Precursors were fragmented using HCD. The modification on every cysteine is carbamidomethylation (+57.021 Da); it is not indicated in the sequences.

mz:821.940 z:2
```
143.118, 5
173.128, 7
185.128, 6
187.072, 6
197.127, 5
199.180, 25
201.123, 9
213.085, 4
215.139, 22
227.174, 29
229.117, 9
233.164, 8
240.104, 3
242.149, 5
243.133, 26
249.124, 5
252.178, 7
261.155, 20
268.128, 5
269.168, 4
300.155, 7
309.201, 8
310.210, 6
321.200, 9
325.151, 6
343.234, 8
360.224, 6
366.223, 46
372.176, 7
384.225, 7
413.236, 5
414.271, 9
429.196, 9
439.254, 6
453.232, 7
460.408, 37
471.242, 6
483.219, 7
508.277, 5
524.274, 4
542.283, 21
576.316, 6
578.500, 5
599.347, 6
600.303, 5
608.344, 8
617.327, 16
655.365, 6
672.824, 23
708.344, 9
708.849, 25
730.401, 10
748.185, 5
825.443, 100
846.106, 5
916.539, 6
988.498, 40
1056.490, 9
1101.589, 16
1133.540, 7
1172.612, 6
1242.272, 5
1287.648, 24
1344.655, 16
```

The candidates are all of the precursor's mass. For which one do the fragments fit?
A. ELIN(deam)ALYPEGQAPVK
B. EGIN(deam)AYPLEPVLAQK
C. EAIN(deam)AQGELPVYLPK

A (ELIN(deam)ALYPEGQAPVK). b and y ions matched to peaks: 12 for A, 2 for B and 1 for C.

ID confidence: 99%
Identified fragments: y3 (343.234), y4 (414.271), y6 (599.347), y8 (825.443), y9 (988.498), y10 (1101.589), y11 (1172.612), y12 (1287.648), b2 (243.133), b4 (471.242), b5 (542.283), b6 (655.365), b4-H2O (453.232), b5-H2O (524.274), a2 (215.139), internal-IN(deam)A (300.155), internal-LIN(deam)A (413.236), internal-PEGQA (483.219)